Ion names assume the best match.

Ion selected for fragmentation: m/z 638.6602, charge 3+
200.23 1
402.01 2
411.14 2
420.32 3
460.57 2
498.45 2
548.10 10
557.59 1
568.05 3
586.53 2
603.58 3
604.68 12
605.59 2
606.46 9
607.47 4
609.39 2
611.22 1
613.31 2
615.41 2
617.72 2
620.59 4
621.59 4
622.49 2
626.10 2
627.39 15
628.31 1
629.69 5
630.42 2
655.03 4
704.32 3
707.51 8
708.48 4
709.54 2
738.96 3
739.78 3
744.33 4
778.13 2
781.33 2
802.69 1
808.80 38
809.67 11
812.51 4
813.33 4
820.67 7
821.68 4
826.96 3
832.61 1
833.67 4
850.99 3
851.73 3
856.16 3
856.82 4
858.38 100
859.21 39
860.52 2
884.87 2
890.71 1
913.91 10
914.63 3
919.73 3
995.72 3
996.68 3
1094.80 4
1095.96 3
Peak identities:
  858.38 y14++
  604.68 b10++
  548.10 b9++
  606.46 y5
  707.51 y6
  820.67 y7
  708.48 y6 iso1
  607.47 y5 iso1
  821.68 y7 iso1
  812.51 b13++
  1094.80 b9
  655.03 b11++
  995.72 b8
  856.16 b14++
  1095.96 b9 iso1
  919.73 y8
  996.68 b8 iso1
  420.32 y4
  832.61 b7
Peptide matches:
#1 KAQVEEFYVITWESGK (confidence 0.99)
Modifications: none | Monoisotopic mass: 1912.9571 Da | Order taken from the database: K1-A2, Q3-F7, G15-K16

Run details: The sample is from Selaginella moellendorffii. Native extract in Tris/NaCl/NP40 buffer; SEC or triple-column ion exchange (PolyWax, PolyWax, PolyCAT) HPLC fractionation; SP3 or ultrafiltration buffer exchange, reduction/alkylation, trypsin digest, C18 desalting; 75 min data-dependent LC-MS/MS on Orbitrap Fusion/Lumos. Recorded for this sample: run type: fraction series; material: green tissue; extract: native protein extract, size exclusion chromatography; fraction: SEC fraction 03. The peptides come from proteins digested with trypsin. Measured on Orbitrap Fusion Lumos. Low-resolution MS/MS; allow 0.5 m/z on fragment masses.